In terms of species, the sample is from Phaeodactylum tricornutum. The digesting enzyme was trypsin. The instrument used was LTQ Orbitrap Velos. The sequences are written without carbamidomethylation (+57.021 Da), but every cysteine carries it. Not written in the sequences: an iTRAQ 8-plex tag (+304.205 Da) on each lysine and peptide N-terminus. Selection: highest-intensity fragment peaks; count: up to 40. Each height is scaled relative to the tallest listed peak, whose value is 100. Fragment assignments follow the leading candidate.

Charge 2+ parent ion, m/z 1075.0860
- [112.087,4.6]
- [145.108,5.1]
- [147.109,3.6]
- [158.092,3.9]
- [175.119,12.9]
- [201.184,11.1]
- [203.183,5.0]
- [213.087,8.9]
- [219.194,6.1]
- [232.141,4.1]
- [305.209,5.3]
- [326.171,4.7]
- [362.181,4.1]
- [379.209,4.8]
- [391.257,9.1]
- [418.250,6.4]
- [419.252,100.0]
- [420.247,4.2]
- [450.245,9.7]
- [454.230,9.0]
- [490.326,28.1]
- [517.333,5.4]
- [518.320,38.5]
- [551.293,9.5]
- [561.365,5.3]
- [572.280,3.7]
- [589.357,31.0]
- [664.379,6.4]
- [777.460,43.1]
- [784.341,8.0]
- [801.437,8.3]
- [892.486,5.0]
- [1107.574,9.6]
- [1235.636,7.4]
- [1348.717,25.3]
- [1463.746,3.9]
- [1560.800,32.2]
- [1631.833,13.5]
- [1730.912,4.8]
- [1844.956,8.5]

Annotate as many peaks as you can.
175.119 (y1), 232.141 (y2), 379.209 (y3), 450.245 (y4), 551.293 (y5), 664.379 (y6), 777.460 (y7), 892.486 (y8), 1107.574 (y10), 1235.636 (y11), 1348.717 (y12), 1463.746 (y13), 1560.800 (y14), 1631.833 (y15), 1730.912 (y16), 419.252 (b1), 518.320 (b2), 589.357 (b3), 801.437 (b5), 158.092 (y1-NH3), 362.181 (y3-NH3), 391.257 (a1), 490.326 (a2), 561.365 (a3), 213.087 (int(PD)), 326.171 (int(PDI)), 454.230 (int(PDIQ)), 112.087 (R-NH3 immonium)

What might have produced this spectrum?
NVAPDIQSQDLLTAFGR (confident, 99%)

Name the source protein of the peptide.
RRM domain-containing protein (PTTT1_LOCUS10935, A0A8J9X2J0), residues 24 to 40.

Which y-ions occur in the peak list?
y1, y2, y3, y4, y5, y6, y7, y8, y10, y11, y12, y13, y14, y15 and y16.

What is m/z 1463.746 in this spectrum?
Peak m/z 1463.746 -> y13: the last 13 residues (DIQSQDLLTAFGR), charge 1+.